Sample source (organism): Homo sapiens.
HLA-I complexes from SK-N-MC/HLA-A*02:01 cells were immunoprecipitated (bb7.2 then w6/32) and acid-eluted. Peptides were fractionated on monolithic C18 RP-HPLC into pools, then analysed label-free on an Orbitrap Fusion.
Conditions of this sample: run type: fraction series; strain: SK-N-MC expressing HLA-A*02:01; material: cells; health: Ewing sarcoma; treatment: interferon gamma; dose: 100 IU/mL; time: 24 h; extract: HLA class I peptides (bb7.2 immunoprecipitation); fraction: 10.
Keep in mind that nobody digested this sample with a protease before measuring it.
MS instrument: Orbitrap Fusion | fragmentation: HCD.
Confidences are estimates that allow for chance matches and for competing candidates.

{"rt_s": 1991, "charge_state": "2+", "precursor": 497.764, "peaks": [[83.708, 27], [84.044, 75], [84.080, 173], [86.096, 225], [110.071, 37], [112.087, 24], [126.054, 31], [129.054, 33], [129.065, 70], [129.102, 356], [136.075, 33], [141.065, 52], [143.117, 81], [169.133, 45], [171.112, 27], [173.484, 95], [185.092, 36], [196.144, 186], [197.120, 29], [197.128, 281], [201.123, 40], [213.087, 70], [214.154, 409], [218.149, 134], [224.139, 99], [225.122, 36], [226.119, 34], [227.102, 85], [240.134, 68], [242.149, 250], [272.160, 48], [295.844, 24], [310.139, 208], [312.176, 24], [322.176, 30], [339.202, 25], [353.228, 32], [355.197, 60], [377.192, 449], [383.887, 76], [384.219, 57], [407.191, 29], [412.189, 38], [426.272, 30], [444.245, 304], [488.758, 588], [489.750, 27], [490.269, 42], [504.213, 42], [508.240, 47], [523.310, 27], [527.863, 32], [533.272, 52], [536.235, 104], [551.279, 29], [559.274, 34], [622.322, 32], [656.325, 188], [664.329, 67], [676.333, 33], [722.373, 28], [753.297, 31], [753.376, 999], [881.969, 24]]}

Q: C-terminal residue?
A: Alanine, written A.

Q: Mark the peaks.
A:
218.149	y2 +KA
444.245	y4 +PE
559.274	y5 +D
656.325	y6 +P
753.376	y7 +P
377.192	y7^2+
242.149	b2 +QL
339.202	b3 +P
551.279	b5 +PD
201.123	y2-NH3
224.139	b2-H2O
225.122	b2-NH3
322.176	b3-NH3
533.272	b5-H2O
214.154	a2
488.758	precursor-H2O^2+
185.092	PD-CO internal
213.087	PD internal
227.102	PE internal
310.139	PPD internal
355.197	PEK internal
407.191	PPDP internal
536.235	PPDPE internal
664.329	PPDPEK internal
84.044	imm. E-H2O
84.080	imm. K-NH3
86.096	imm. L/I

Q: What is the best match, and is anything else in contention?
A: QLPPDPEKA
Chance of being right: 0.99
Also possible: none found

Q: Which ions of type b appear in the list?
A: b2, b3 and b5.

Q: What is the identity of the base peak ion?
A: m/z 753.376 represents y7, namely the last 7 residues (PPDPEKA), charge 1+.